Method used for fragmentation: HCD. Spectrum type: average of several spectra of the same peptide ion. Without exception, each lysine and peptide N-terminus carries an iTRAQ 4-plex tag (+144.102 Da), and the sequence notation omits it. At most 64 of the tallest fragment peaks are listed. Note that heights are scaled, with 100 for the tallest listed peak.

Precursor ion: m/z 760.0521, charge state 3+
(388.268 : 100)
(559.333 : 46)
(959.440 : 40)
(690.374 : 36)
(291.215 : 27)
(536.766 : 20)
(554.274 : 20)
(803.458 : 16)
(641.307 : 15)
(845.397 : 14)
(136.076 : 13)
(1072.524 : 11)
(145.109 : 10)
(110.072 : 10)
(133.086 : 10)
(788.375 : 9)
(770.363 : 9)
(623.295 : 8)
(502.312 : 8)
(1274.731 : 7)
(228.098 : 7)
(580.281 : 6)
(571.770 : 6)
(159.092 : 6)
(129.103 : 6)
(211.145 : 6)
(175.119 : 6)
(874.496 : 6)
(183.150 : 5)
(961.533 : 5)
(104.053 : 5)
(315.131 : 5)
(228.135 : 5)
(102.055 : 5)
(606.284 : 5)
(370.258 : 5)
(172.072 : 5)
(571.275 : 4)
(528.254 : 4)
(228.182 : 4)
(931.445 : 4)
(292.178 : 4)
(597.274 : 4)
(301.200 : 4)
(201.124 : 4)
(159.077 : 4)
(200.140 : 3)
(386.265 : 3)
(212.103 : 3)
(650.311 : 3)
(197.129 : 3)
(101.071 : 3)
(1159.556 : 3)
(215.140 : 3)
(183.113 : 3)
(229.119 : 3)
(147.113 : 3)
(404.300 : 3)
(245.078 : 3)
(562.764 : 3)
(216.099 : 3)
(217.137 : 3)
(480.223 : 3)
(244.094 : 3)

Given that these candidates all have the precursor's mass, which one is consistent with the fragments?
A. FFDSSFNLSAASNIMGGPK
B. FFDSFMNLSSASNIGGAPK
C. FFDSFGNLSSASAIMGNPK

The answer is C. Match counts for b and y ions: 6 for A, 6 for B and 16 for C.

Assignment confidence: 99%
Identified fragments: 388.268 = y2, 559.333 = y4, 959.440 = b7, 690.374 = y5, 291.215 = y1, 554.274 = b3, 803.458 = y6, 641.307 = b4, 845.397 = b6, 1072.524 = b8, 145.109 = cleaved tag, 788.375 = b5, 770.363 = b5-H2O, 623.295 = b4-H2O, 502.312 = y3, 874.496 = y7, 961.533 = y8, 104.053 = imm(M), 228.135 = int NL, 370.258 = y2-H2O, 172.072 = int GN, 931.445 = a7, 292.178 = b1, 201.124 = int LS, 159.077 = int SA, 200.140 = int NL-CO, 212.103 = int NP, 1159.556 = b9, 183.113 = int LS-H2O